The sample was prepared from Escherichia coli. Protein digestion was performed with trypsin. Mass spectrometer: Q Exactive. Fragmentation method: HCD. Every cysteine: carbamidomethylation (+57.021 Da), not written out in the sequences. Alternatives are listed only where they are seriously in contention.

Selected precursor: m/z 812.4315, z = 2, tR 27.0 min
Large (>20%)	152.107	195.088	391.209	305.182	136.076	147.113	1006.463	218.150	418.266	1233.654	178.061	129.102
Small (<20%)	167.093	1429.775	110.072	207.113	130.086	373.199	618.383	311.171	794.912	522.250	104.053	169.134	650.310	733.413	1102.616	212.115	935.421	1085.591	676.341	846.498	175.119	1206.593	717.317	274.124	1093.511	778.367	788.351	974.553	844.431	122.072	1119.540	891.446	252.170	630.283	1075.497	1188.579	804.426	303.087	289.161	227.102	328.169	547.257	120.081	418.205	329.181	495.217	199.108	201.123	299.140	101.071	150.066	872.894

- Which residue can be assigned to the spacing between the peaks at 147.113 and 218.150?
  Gap 71.037: alanine (A), residue mass 71.037.

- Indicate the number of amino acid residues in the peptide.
  14 amino acid residues.

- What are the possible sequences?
  - GHK[+68.0262]MQQLDSIISAK, 99%

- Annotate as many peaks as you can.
  imm(Q)	101.071
imm(M)	104.053
imm(H)	110.072
y1-H2O	129.102
y1-NH3	130.086
y1	147.113
a2	167.093
b2	195.088
y2-NH3	201.123
y2	218.150
y3	305.182
internal K[+68.0262]M	328.169
b3-H2O	373.199
b3	391.209
y4	418.266
b4	522.250
b9 2+	547.257
y6	618.383
b5	650.310
y7	733.413
b6	778.367
y8	846.498
b7	891.446
y9	974.553
b9-H2O	1075.497
y10-NH3	1085.591
b9	1093.511
y10	1102.616
b10-H2O	1188.579
b10	1206.593
y11	1233.654
y12	1429.775

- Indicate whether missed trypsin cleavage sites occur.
  There are none.

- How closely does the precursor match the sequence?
  theoretical_mz=812.4298; error=+2.1 ppm.

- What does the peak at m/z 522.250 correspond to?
  m/z 522.250 is b4: the first 4 residues (GHKM), charge 1+.

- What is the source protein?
  Inner membrane lipoprotein DcrB (dcrB, P0AEE1), residues 126 to 139.